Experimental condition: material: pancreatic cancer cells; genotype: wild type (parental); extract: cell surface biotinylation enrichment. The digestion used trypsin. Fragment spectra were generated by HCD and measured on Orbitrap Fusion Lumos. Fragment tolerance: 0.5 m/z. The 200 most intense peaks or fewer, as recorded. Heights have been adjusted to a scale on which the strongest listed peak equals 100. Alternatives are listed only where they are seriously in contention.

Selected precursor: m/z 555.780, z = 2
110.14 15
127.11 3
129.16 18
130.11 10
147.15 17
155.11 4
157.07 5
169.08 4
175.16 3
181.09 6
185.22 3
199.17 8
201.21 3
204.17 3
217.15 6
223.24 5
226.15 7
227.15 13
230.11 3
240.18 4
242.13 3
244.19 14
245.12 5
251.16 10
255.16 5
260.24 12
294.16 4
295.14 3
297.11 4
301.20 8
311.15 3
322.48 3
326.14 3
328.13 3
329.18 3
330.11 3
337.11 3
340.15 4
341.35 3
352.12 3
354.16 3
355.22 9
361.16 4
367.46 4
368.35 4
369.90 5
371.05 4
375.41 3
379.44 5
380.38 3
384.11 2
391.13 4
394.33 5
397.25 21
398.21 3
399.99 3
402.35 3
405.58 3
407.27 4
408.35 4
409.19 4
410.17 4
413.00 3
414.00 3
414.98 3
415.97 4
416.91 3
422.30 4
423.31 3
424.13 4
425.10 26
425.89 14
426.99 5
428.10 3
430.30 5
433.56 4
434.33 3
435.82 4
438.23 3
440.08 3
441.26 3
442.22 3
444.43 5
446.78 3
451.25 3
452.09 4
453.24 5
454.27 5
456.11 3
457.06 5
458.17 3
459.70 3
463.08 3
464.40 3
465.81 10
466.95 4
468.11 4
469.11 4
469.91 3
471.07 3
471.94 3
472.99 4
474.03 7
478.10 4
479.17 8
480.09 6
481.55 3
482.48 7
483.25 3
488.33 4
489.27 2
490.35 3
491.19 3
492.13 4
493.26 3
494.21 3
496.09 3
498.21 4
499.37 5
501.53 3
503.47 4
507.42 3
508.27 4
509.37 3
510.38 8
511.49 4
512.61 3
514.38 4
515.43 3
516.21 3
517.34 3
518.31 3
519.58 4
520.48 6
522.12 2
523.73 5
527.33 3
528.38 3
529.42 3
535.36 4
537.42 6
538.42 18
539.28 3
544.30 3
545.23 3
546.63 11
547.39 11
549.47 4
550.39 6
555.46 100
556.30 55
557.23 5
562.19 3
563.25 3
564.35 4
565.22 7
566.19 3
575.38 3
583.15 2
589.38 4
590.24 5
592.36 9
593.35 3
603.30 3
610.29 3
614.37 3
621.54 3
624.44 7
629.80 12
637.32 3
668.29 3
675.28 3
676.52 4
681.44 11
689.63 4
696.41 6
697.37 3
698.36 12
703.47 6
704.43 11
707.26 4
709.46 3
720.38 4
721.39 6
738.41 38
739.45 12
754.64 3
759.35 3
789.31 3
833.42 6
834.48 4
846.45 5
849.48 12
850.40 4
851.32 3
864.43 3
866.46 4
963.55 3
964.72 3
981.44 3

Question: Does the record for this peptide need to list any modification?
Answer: Negative.

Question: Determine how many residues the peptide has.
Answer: Residue count: 10.

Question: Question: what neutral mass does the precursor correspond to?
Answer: Mass (neutral) 1109.545 Da, computed as (m/z − 1.00728) × 2.

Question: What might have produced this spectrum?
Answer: EDQGGNIHLK
Estimated confidence: 99%
Other possibilities: none

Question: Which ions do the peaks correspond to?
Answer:
mz,ion
110.14,imm. H
129.16,y1-H2O
147.15,y1
217.15,a2
227.15,b2-H2O
245.12,b2
260.24,y2
397.25,y3
398.21,y3 isotope
510.38,y4
583.15,b6-H2O
624.44,y5
681.44,y6
738.41,y7
739.45,y7 isotope
833.42,b8-H2O
834.48,b8-H2O isotope
866.46,y8
981.44,y9

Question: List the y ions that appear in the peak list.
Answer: y1, y2, y3, y4, y5, y6, y7, y8 and y9.